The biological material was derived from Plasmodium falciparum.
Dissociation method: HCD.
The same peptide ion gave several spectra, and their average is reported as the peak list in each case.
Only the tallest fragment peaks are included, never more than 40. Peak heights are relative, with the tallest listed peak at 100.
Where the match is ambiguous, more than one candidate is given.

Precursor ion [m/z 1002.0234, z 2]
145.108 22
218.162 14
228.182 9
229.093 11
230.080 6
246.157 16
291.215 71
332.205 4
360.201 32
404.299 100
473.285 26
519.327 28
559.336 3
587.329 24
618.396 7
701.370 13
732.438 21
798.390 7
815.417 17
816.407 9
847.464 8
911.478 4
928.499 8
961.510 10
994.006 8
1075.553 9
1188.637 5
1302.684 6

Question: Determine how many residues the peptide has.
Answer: 15 amino acid residues.

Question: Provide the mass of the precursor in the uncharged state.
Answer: The m/z less the proton mass (1.00728), all multiplied by 2, is 2002.032 Da.

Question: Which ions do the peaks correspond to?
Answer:
- y1 +K[iTRAQ4plex], 291.215
- y2 +L, 404.299
- y3 +D, 519.327
- y4 +V, 618.396
- y5 +N, 732.438
- y6 +D, 847.464
- y7 +N, 961.510
- y8 +N, 1075.553
- y9 +L, 1188.637
- y10 +N, 1302.684
- b1 +[iTRAQ4plex]-T, 246.157
- b2 +N, 360.201
- b3 +L, 473.285
- b4 +N, 587.329
- b5 +N, 701.370
- b6 +N, 815.417
- b7 +L, 928.499
- b6-17, 798.390
- b7-17, 911.478
- a1, 218.162
- a2, 332.205
- a4, 559.336
- internal NN, 229.093
- internal ND, 230.080
- whole tag, 145.108
- b6 M+1, 816.407

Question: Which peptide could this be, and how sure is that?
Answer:
- [iTRAQ4plex]-TNLNNNLNNDNVDLK[iTRAQ4plex] (0.99)

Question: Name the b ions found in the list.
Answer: b1, b2, b3, b4, b5, b6 and b7.

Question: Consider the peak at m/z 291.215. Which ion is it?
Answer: The annotation at m/z 291.215 is y1, which stands for the last residue (K), charge 1+.